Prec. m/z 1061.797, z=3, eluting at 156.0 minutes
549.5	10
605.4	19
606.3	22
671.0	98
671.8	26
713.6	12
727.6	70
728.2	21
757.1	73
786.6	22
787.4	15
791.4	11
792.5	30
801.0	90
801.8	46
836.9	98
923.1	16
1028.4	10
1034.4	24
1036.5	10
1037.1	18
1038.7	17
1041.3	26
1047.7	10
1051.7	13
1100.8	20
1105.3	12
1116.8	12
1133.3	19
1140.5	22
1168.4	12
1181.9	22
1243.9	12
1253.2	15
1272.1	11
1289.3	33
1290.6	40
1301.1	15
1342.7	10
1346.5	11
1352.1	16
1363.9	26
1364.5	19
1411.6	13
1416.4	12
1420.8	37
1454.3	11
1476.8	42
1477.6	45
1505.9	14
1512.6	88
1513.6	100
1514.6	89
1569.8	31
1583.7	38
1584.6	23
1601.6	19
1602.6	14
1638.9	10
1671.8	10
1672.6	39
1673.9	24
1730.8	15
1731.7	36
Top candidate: [TMT6plex]-YC[Carbamidomethyl]EHDFQMLFAPC[Carbamidomethyl]C[Carbamidomethyl]GSC[Carbamidomethyl]GEFIIGR 0.90
Modifications: a TMT 6/10/11-plex tag on the N-terminus, carbamidomethylation on C2, carbamidomethylation on C13, carbamidomethylation on C14 and carbamidomethylation on C17; Molecular formula: C135[13C]4H204N35[15N]O40S5; Intensity explained: 41%; Organism: Homo sapiens; Neutral mass: 3182.369 Da; Residues the ladder does not order: Y1-M8, P12-G15, S16-C17, G18-E19, G23-R24
Peaks accounted for:
605.4,y(5)
671.0,b(8)²⁺
727.6,b(9)²⁺
757.1,y(13)²⁺
791.4,y(7)
792.5,y(14)²⁺
801.0,b(10)²⁺
1038.7,y(9)
1116.8,b(16)²⁺ or y(19)-H2O²⁺
1363.9,b(20)²⁺
1476.8,b(22)²⁺
1512.6,y(13)
1513.6,y(13)+i
1583.7,y(14)
1584.6,y(14)+i
1671.8,b(11)
1730.8,y(15)

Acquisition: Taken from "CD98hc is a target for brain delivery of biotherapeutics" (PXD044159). Sample source (organism): Homo sapiens. Digestion of the proteins employed trypsin. Fragmentation was carried out by CID, with Orbitrap Fusion as the instrument. Low-resolution MS/MS; allow 0.5 m/z on fragment masses.